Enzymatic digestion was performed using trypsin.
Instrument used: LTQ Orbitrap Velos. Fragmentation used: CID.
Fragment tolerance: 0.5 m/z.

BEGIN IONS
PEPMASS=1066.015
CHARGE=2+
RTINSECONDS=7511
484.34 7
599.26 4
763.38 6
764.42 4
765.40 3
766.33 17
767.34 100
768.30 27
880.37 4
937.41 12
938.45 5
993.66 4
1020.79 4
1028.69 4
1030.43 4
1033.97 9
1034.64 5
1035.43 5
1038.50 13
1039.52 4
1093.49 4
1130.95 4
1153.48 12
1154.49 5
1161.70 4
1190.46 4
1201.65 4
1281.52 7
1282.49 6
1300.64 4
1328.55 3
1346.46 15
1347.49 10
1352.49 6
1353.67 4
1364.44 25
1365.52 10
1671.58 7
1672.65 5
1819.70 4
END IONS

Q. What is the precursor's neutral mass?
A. 2130.015 Da, the result of (m/z minus 1.00728) times 2.

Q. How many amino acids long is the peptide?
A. It has 20 residues.

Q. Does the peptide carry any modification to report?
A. Yep: oxidation on M8 and a heavy SILAC label on R20.

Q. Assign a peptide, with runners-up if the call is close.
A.
  GVGVFGDM(ox)AQDTGIPADIWR(+10) | 99%

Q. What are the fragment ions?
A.
y6 767.34
y6 iso1 768.30
b14 1364.44
b14-H2O 1346.46
y9 1038.50
y10 1153.48
y8 937.41
b14 iso1 1365.52
y3 484.34
y15 1671.58
y11 1281.52
y12 1352.49
y11 iso1 1282.49
y15 iso1 1672.65
y8 iso1 938.45
y10 iso1 1154.49
y7 880.37
y4 599.26
y12 iso1 1353.67
y9 iso1 1039.52
b11 1093.49

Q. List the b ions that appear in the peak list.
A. b11 and b14.